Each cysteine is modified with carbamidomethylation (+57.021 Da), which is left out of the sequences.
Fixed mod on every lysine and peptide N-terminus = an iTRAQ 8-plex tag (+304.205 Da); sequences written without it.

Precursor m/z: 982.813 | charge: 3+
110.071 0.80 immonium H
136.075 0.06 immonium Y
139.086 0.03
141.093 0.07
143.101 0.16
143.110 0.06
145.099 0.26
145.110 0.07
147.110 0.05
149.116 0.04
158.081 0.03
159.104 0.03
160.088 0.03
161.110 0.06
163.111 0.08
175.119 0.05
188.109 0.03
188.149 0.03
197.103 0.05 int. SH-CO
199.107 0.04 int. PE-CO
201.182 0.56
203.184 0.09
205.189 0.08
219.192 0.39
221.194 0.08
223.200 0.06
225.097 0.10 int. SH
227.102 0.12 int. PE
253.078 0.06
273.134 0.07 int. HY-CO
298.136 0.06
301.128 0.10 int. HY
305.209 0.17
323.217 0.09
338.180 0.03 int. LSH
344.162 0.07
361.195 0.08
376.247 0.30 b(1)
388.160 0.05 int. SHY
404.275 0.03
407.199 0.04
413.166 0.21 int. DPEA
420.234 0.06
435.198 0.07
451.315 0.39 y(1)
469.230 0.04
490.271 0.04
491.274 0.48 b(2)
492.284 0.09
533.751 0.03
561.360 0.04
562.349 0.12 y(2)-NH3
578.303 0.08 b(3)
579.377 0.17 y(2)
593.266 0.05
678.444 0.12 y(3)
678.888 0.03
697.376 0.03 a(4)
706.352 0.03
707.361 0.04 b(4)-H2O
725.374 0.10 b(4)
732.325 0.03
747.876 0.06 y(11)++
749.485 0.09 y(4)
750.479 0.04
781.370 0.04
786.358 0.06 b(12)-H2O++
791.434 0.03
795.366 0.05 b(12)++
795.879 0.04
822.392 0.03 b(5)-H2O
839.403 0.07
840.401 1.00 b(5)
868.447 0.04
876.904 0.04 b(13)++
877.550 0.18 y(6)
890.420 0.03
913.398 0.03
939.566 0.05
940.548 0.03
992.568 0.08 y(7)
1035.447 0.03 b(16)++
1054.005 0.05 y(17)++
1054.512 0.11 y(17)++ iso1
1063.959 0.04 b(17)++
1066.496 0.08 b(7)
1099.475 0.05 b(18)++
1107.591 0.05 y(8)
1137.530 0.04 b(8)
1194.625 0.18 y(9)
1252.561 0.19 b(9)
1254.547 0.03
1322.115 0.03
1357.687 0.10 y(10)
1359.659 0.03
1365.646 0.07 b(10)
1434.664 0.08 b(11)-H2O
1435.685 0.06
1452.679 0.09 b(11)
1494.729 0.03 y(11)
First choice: ADSFDPEADLSHYSDDGAAVQK
Conf.: confident
Modified residues: only the fixed ones; Monoisotopic mass: 2945.4140 Da; Bonds covered: 20 of 21; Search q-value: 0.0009; Precursor neutral mass: 2945.417 Da; Residues whose order the peaks leave open: P6-E7

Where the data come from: Taxon: Penaeus vannamei. The digest was prepared with trypsin. Which instrument? Q Exactive HF.